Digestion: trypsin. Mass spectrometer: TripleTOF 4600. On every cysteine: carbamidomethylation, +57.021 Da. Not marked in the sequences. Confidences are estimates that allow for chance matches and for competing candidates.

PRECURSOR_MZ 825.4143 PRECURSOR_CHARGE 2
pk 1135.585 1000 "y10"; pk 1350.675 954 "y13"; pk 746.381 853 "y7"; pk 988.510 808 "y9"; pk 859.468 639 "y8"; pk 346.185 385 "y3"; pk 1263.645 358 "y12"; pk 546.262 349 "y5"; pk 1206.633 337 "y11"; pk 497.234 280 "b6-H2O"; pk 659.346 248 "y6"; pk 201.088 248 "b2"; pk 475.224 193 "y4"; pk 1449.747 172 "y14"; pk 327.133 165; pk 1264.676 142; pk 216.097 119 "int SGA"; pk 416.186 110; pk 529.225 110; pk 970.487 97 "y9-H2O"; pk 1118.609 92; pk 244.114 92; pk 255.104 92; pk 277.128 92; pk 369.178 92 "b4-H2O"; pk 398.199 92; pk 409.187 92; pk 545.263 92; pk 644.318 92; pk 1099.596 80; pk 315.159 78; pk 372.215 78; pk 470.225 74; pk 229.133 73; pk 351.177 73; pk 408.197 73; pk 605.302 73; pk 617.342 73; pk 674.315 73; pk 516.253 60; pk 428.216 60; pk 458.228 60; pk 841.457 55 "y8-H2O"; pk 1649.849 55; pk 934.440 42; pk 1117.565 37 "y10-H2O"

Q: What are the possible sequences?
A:
- EAVSGAFELSLAEGNR: high, 99%